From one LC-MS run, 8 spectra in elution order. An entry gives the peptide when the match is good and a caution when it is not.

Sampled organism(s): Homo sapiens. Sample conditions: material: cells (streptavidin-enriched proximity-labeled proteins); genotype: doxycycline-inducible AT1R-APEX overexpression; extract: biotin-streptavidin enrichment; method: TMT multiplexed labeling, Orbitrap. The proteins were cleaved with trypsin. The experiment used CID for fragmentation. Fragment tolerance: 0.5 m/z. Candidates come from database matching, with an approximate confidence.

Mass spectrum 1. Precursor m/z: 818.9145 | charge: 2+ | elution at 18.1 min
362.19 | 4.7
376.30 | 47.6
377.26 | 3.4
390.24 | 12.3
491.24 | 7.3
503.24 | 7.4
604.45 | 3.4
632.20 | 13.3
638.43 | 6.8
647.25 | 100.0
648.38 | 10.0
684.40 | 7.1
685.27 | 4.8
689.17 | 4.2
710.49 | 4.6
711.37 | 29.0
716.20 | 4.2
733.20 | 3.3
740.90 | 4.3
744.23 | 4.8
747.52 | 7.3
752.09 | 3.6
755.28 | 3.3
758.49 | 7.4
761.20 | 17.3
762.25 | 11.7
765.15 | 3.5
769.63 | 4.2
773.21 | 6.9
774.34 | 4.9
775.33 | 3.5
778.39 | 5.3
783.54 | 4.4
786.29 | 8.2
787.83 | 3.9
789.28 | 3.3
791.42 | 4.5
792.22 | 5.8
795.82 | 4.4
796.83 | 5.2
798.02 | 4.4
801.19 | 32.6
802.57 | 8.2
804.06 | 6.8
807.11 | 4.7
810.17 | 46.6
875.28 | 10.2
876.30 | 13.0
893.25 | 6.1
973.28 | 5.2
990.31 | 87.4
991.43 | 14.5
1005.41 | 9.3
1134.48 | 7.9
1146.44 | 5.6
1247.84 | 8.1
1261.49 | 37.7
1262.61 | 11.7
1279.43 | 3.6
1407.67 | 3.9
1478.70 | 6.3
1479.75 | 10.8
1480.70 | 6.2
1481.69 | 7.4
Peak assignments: 362.19 is a1; 376.30 is y1; 377.26 is y1 isotope; 390.24 is b1; 491.24 is y2; 632.20 is b3; 647.25 is y4; 648.38 is y4 isotope; 733.20 is a4; 761.20 is b4; 810.17 is precursor-H2O^2; 875.28 is b5; 876.30 is y6; 973.28 is b6-NH3; 990.31 is b6; 991.43 is b6 isotope; 1005.41 is y7; 1134.48 is y8; 1146.44 is b8; 1261.49 is b9; 1262.61 is b9 isotope
Interpretation: (tmt)-C(cam)LEENN(deam)GVDK(tmt)
ID confidence: 0.99
Precursor neutral mass: 1635.814 Da
Order not shown by the fragments: G7-V8

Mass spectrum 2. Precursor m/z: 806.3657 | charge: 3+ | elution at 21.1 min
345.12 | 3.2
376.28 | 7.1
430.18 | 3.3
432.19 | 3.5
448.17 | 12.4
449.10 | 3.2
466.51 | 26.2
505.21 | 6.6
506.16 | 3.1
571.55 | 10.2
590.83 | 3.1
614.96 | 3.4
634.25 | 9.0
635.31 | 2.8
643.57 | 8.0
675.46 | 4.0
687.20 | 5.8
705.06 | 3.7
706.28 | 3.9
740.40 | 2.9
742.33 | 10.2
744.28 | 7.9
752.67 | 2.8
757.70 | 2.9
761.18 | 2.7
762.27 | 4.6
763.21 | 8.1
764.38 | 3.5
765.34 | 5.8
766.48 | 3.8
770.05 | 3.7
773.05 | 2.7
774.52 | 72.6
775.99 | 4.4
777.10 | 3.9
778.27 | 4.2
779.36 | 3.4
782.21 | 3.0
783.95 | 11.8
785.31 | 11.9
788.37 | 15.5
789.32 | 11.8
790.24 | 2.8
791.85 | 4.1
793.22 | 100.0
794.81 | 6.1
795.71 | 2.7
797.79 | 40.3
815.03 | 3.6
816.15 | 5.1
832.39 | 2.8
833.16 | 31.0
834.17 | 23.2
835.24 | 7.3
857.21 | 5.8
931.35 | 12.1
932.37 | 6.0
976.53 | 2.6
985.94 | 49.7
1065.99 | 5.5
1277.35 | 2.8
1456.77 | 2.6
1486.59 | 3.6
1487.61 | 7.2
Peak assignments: 376.28 is y1; 448.17 is b4; 449.10 is b4 isotope; 466.51 is y6^2; 505.21 is y2; 571.55 is y8^2; 634.25 is y3; 635.31 is y3 isotope; 705.06 is b6; 763.21 is y4; 764.38 is y4 isotope; 793.22 is y13^2; 816.15 is b7-NH3; 833.16 is b7; 931.35 is y6; 932.37 is y6 isotope; 985.94 is y16^2; 1486.59 is b14; 1487.61 is y12
Interpretation: SEAC(cam)PC(cam)QPDSGSPLPAEEEK(tmt)
ID confidence: 0.99
Precursor neutral mass: 2416.075 Da
Order not shown by the fragments: S1-C4, P5-C6, D9-S12, P13-L14, P15-A16

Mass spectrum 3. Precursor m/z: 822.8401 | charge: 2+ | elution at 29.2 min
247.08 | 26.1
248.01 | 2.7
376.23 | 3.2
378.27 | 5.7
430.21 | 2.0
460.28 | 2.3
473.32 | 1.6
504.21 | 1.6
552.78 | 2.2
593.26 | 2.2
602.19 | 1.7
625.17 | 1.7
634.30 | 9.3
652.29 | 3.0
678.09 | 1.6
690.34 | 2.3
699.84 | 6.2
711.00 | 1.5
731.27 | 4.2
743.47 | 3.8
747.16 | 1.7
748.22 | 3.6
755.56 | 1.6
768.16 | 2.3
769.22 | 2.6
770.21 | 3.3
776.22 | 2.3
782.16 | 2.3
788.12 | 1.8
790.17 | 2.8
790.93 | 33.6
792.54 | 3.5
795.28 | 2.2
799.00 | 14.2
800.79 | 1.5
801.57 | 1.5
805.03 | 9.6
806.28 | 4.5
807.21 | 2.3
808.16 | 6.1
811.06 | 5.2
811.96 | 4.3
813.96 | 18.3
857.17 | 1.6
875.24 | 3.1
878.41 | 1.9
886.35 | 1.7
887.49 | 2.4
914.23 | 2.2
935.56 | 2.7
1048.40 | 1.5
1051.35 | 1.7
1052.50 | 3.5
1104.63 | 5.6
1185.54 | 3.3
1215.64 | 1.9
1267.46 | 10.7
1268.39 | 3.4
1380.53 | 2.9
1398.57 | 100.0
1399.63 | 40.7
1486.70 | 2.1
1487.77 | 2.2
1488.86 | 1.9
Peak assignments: 247.08 is y2; 378.27 is y3; 731.27 is b4; 770.21 is y7; 813.96 is precursor-H2O^2; 875.24 is b6; 1267.46 is b10; 1380.53 is b11-H2O; 1398.57 is b11; 1399.63 is b11 isotope
Interpretation: (tmt)-EDQEGSGGDYMPM
ID confidence: 0.99
Precursor neutral mass: 1643.666 Da
Specificity: one end was not made by the enzyme
Order not shown by the fragments: E1-E4, G5-S6, G7-Y10, P12-M13

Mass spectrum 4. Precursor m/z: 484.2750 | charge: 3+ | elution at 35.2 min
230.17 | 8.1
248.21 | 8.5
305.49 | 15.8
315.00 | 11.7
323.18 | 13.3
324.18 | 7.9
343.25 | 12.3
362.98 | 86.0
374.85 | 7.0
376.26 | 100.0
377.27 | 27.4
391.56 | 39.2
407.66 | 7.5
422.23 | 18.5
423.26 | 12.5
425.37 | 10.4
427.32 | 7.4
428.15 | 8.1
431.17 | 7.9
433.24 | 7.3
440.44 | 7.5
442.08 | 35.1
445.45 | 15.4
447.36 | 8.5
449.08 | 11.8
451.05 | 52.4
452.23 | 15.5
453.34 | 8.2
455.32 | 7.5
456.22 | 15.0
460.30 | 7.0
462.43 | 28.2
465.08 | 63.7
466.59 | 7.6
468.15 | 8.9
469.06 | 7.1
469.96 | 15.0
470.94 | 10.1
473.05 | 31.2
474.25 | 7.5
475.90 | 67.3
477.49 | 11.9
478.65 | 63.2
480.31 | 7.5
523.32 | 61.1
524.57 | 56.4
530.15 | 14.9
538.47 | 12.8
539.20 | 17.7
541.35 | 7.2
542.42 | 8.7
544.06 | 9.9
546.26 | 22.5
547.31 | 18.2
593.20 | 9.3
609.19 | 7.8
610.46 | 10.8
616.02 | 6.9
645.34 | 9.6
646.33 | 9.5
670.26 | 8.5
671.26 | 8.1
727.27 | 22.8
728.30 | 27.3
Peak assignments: 343.25 is b1; 362.98 is b4^2; 376.26 is y1; 377.27 is y1 isotope; 391.56 is b5^2; 465.08 is b6^2; 478.65 is precursor-H2O^3; 480.31 is b2; 523.32 is y2; 538.47 is b7^2; 609.19 is b3; 670.26 is y3; 727.27 is y4
Interpretation: (tmt)-IHEN(deam)GFFK(tmt)
ID confidence: 0.95
Precursor neutral mass: 1449.803 Da
Order not shown by the fragments: none

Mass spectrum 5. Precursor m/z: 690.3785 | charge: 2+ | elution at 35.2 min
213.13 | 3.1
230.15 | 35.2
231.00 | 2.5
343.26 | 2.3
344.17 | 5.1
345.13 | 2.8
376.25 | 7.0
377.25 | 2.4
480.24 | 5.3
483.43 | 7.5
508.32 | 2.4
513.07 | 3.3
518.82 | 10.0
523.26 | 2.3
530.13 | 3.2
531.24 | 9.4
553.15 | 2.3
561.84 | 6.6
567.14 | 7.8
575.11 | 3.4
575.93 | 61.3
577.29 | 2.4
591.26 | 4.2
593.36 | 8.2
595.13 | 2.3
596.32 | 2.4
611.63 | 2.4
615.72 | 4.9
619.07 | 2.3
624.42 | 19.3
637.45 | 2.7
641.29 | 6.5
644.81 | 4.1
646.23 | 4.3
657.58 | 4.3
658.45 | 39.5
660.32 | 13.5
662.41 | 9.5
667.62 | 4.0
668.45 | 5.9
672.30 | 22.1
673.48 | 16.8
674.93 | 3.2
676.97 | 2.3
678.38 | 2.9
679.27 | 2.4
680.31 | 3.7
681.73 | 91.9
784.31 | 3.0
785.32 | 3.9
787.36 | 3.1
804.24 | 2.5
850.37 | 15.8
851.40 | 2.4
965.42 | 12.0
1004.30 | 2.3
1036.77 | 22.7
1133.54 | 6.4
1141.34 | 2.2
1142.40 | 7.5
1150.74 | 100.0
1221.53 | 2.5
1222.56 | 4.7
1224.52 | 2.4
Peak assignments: 213.13 is y2-NH3; 230.15 is y2; 343.26 is b1; 344.17 is y3; 480.24 is b2; 513.07 is y5-NH3; 518.82 is b8^2; 530.13 is y5; 575.93 is b9^2; 593.36 is b3; 624.42 is b10^2; 662.41 is b4-H2O; 680.31 is b4; 681.73 is precursor-H2O^2; 787.36 is y8; 850.37 is b6; 851.40 is b6 isotope; 965.42 is b7; 1036.77 is b8; 1133.54 is b9-NH3; 1150.74 is b9
Interpretation: (tmt)-LHLSGIDANPN
ID confidence: 0.99
Precursor neutral mass: 1378.742 Da
Specificity: one end was not made by the enzyme
Order not shown by the fragments: G5-I6

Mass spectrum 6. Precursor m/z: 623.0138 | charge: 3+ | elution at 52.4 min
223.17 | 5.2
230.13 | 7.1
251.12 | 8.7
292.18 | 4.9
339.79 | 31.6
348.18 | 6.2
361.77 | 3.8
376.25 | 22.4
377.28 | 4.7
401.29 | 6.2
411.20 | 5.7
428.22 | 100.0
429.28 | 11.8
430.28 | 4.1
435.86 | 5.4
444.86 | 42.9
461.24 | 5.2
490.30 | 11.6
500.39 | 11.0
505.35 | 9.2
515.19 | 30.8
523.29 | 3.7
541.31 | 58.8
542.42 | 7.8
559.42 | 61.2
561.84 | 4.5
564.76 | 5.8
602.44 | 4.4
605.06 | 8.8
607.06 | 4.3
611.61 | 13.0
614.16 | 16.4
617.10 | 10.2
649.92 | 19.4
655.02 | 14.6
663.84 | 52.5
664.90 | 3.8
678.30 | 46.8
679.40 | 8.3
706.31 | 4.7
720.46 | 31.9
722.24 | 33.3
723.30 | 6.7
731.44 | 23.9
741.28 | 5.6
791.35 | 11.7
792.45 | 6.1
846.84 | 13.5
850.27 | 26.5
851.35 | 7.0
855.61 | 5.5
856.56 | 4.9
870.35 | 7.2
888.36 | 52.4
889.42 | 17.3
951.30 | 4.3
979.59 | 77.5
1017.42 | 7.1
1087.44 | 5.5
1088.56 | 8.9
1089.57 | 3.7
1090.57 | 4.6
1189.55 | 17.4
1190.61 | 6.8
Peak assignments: 339.79 is y6^2 or y9^3; 411.20 is y4-NH3; 428.22 is y4; 429.28 is y4 isotope; 444.86 is y8^2; 490.30 is b6^2; 500.39 is y9-H2O^2; 523.29 is y5-H2O; 541.31 is y5; 542.42 is y5 isotope; 559.42 is b3; 617.10 is precursor-H2O^3; 655.02 is y11^2 or b9-H2O^2; 663.84 is b9^2; 678.30 is y6; 679.40 is y6 isotope; 720.46 is b10^2; 722.24 is b4; 723.30 is b4 isotope; 791.35 is y7; 792.45 is y7 isotope; 846.84 is b13^2; 850.27 is b5; 851.35 is b5 isotope; 888.36 is y8; 889.42 is y8 isotope; 979.59 is b6; 1017.42 is y9; 1189.55 is b8; 1190.61 is b8 isotope
Interpretation: (tmt)-LSQ(deam)YQEPLHLPGVR
ID confidence: 0.98
Precursor neutral mass: 1866.020 Da
Order not shown by the fragments: L1-Q3, P11-V13

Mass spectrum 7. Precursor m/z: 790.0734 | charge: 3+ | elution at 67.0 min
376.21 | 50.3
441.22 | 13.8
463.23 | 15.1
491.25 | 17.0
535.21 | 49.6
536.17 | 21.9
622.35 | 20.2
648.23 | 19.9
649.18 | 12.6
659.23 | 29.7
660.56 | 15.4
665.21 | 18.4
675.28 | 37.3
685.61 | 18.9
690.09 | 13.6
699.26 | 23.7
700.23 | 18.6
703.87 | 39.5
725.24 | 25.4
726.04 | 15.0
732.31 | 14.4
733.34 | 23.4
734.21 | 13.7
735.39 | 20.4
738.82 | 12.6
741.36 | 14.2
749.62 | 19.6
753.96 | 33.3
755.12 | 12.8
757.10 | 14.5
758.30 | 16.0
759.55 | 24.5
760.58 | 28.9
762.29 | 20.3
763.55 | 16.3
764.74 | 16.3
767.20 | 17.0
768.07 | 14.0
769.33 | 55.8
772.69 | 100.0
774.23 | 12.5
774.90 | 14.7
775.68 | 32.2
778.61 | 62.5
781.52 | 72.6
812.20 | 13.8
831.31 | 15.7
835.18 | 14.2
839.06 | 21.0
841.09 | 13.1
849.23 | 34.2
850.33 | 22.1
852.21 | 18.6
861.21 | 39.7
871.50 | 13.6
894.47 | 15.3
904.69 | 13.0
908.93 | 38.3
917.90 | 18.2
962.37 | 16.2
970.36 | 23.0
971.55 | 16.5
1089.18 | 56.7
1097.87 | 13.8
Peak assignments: 535.21 is y4; 536.17 is y4 isotope; 622.35 is b10^2; 648.23 is y5; 699.26 is b4; 703.87 is b11^2; 735.39 is y6; 749.62 is y13^2; 760.58 is b12^2; 831.31 is y7-H2O; 835.18 is y15^2; 849.23 is y7; 850.33 is y7 isotope; 861.21 is b14^2; 871.50 is b6; 962.37 is y8; 970.36 is b7; 971.55 is b7 isotope
Interpretation: (tmt)-LENIN(deam)GVTDGYLNSLC(cam)TVR
ID confidence: 0.80
Close rivals: (tmt)-LEN(deam)INGVTDGYLNSLC(cam)TVR (confidence 0.10)
Too few site-determining ions to place the modification firmly.
Precursor neutral mass: 2367.198 Da

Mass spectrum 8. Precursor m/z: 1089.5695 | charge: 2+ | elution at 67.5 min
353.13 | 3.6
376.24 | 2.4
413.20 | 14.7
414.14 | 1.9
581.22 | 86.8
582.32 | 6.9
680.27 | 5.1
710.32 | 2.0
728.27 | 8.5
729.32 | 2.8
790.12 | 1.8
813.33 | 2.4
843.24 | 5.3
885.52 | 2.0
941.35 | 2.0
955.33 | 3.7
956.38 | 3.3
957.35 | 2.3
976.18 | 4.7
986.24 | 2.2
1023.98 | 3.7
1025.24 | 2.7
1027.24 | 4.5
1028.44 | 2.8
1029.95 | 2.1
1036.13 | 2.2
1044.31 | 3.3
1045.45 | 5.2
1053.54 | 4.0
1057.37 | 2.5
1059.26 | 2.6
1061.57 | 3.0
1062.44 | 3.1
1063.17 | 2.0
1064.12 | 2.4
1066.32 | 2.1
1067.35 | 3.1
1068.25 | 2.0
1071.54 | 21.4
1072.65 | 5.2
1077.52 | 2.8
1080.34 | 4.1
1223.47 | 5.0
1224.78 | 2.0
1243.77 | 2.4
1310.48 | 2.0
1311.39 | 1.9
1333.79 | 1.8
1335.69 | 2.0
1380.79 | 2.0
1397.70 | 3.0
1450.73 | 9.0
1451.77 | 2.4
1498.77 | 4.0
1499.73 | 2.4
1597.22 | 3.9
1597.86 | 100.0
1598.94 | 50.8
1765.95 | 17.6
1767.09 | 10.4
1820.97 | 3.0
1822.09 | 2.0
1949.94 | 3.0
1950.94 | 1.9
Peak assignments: 413.20 is y4; 414.14 is y4 isotope; 581.22 is y6; 582.32 is y6 isotope; 680.27 is y7; 710.32 is b4-H2O; 728.27 is b4; 729.32 is b4 isotope; 843.24 is b5; 955.33 is y10; 1027.24 is b7; 1028.44 is b7 isotope; 1223.47 is b9; 1310.48 is b10; 1311.39 is b10 isotope; 1335.69 is y14; 1397.70 is b11; 1450.73 is y15; 1451.77 is y15 isotope; 1498.77 is b12; 1499.73 is b12 isotope; 1597.86 is b13; 1598.94 is b13 isotope; 1765.95 is b15; 1767.09 is b15 isotope; 1820.97 is y18; 1822.09 is y18 isotope; 1949.94 is b17; 1950.94 is b17 isotope
Interpretation: (tmt)-QPSWDPSPVSSTVPAPSPL
ID confidence: 0.99
Precursor neutral mass: 2177.124 Da
Specificity: one end was not made by the enzyme
Order not shown by the fragments: P2-W4, P6-S7, P8-V9, P14-A15, P16-S17, P18-L19